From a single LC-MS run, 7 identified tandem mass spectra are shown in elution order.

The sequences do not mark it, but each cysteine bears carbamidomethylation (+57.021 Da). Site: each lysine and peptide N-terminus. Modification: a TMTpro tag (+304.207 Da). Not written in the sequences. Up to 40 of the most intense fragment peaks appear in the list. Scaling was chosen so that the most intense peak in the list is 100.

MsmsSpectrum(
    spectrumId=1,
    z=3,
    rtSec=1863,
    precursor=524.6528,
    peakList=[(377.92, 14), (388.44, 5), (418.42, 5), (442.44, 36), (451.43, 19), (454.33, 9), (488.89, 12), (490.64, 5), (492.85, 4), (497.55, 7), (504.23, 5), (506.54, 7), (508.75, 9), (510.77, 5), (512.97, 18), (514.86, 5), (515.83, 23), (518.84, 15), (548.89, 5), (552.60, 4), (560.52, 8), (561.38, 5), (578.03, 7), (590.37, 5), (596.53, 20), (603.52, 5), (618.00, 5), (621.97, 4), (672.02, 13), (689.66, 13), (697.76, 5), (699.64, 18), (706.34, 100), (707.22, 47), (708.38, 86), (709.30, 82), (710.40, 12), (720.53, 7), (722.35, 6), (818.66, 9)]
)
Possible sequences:
* LAAEEFKR	95%
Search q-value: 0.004; Source protein: Citron Rho-interacting kinase (CIT, O14578)
Interpreted peaks: 377.92 -> y3 2+; 418.42 -> b1; 442.44 -> y4 2+; 518.84 -> precursor-H2O 3+; 560.52 -> b3; 578.03 -> y7 2+; 689.66 -> b4; 699.64 -> b7 2+; 818.66 -> b5

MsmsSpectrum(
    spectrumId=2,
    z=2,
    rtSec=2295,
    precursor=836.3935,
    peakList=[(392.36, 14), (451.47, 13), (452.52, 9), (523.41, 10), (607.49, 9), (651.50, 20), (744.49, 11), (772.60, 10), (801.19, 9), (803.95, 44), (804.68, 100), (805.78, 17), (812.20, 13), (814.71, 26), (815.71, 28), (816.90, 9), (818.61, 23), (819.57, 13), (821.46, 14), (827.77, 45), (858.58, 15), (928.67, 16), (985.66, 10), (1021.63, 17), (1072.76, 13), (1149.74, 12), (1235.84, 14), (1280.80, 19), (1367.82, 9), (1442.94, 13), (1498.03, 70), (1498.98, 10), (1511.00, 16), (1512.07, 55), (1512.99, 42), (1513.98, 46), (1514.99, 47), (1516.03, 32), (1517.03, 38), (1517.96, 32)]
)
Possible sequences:
* SMQYNGSYFDR	99%
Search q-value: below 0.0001; Source protein: DNA fragmentation factor subunit beta (DFFB, O76075)
Interpreted peaks: 392.36 -> b1; 523.41 -> b2; 651.50 -> b3; 744.49 -> y6; 814.71 -> b4; 827.77 -> precursor-H2O 2+; 858.58 -> y7; 928.67 -> b5; 985.66 -> b6; 1021.63 -> y8; 1072.76 -> b7; 1149.74 -> y9; 1235.84 -> b8; 1280.80 -> y10; 1498.03 -> b10; 1498.98 -> b10 isotope

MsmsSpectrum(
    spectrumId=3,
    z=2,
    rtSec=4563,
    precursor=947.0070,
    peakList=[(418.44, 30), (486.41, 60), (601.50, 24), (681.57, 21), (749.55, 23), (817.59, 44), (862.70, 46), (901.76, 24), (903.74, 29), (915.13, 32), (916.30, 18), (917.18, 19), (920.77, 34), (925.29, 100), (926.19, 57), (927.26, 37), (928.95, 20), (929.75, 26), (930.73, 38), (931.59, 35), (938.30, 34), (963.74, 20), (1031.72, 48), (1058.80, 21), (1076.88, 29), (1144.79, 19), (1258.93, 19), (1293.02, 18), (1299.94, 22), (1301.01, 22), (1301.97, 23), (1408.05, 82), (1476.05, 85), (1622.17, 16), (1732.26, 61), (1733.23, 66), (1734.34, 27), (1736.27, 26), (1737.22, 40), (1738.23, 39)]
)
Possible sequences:
* LGCNITISEDITPR	99%
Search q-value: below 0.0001; Source protein: AMSH-like protease (STAMBPL1, Q96FJ0)
Interpreted peaks: 418.44 -> b1; 486.41 -> y4; 601.50 -> y5; 749.55 -> b4; 817.59 -> y7; 862.70 -> b5; 930.73 -> y8; 938.30 -> precursor-H2O 2+; 963.74 -> b6; 1031.72 -> y9; 1058.80 -> b7-H2O; 1076.88 -> b7; 1144.79 -> y10; 1258.93 -> y11; 1293.02 -> b9; 1408.05 -> b10; 1476.05 -> y13; 1622.17 -> b12

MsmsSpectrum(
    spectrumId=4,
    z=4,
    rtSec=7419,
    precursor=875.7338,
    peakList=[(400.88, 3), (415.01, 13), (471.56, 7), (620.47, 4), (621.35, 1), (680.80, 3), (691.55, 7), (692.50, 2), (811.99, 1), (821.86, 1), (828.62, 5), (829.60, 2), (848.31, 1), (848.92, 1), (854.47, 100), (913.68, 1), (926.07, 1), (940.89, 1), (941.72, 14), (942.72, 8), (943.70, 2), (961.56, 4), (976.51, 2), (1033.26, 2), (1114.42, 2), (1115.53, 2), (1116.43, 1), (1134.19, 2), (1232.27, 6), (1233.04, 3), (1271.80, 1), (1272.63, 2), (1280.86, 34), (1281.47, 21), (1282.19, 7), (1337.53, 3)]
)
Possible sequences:
* GEEAHLPPVSDLTVEFDKLNLQNIGR	90%
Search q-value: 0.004; Source protein: Ankyrin repeat and LEM domain-containing protein 2 (ANKLE2, Q86XL3)
Interpreted peaks: 415.01 -> b5 2+; 471.56 -> b6 2+; 620.47 -> b3; 621.35 -> b3 isotope; 680.80 -> y9 2+; 691.55 -> b4; 692.50 -> b4 isotope; 828.62 -> b5; 829.60 -> b5 isotope; 941.72 -> b6; 942.72 -> b6 isotope; 976.51 -> y14 2+

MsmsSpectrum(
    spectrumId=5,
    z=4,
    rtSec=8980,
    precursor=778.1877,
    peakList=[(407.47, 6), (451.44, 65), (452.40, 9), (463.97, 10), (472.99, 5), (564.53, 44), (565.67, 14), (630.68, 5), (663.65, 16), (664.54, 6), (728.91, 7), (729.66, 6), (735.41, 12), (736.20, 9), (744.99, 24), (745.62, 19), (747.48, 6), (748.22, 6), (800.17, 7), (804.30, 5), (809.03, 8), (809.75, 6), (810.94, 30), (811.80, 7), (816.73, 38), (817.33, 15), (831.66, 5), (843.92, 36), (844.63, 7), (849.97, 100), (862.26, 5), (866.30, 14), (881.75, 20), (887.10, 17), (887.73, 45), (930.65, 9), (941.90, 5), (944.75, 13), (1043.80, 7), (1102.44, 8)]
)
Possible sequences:
* SPLQTIGEEQTQNPYTELLVLK	90%
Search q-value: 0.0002; Source protein: WD repeat-containing protein 41 (WDR41, Q9HAD4)
Interpreted peaks: 451.44 -> y1; 452.40 -> y1 isotope; 564.53 -> y2; 565.67 -> y2 isotope; 663.65 -> y3; 664.54 -> y3 isotope; 744.99 -> b11 2+; 747.48 -> y10 2+; 800.17 -> b12-H2O 2+; 809.03 -> b12 2+; 831.66 -> b5; 862.26 -> y12 2+; 866.30 -> b13 2+; 944.75 -> b6; 1102.44 -> b17-H2O 2+

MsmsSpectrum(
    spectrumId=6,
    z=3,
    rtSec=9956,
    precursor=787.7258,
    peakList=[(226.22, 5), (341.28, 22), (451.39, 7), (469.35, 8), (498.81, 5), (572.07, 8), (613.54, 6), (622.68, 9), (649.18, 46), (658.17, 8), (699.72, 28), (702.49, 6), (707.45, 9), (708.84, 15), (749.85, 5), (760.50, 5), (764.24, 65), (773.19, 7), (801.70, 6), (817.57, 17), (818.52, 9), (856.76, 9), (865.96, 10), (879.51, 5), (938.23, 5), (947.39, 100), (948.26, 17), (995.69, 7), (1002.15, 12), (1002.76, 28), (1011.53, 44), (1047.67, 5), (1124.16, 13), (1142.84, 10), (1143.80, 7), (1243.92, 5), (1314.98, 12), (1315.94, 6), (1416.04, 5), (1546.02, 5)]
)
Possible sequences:
* SVLEDFFTATEGQYQPQP	90%
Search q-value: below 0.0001; Source protein: Tyrosine-protein kinase Lck (LCK, P06239)
Interpreted peaks: 226.22 -> y2-H2O; 341.28 -> y3; 451.39 -> y4-H2O; 469.35 -> y4; 572.07 -> b7 2+; 622.68 -> b8 2+; 649.18 -> b9-H2O 2+; 658.17 -> b9 2+; 699.72 -> b10-H2O 2+; 708.84 -> b10 2+; 760.50 -> y6; 764.24 -> b11-H2O 2+; 773.19 -> b11 2+; 801.70 -> b12 2+; 817.57 -> y7; 818.52 -> y7 isotope; 856.76 -> b13-H2O 2+; 938.23 -> b14-H2O 2+; 947.39 -> b14 2+; 995.69 -> b6; 1002.15 -> b15-H2O 2+; 1047.67 -> y9; 1142.84 -> b7; 1143.80 -> b7 isotope; 1243.92 -> b8; 1314.98 -> b9; 1315.94 -> b9 isotope; 1416.04 -> b10

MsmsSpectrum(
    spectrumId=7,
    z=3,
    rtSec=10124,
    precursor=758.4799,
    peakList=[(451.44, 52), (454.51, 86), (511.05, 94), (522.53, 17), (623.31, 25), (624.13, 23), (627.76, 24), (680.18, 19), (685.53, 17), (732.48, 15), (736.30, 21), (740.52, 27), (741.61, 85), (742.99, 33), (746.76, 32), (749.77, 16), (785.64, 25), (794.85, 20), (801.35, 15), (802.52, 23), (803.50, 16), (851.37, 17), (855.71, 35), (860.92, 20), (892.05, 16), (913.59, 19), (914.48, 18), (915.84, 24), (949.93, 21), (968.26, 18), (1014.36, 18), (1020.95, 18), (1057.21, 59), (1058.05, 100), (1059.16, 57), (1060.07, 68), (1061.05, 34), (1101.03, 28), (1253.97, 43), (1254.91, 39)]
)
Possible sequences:
* KGLLPQILENLLSAR	99%
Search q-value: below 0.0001; Source protein: DNA polymerase delta catalytic subunit (POLD1, P28340)
Interpreted peaks: 454.51 -> b3 2+; 511.05 -> b4 2+; 627.76 -> y11 2+; 680.18 -> b7 2+; 740.52 -> y13 2+; 785.64 -> y7-NH3; 794.85 -> b2; 801.35 -> b9 2+; 802.52 -> y7; 915.84 -> y8; 1020.95 -> b4; 1101.03 -> b5-NH3; 1253.97 -> y11; 1254.91 -> y11 isotope

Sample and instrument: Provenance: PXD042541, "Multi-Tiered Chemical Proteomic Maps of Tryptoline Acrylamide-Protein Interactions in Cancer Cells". The specimen is from Homo sapiens. The sample: strain: Ramos; material: cells. Enzyme: trypsin. Note that fragmentation was by CID. The fragment scans are low resolution (about ±0.5 m/z).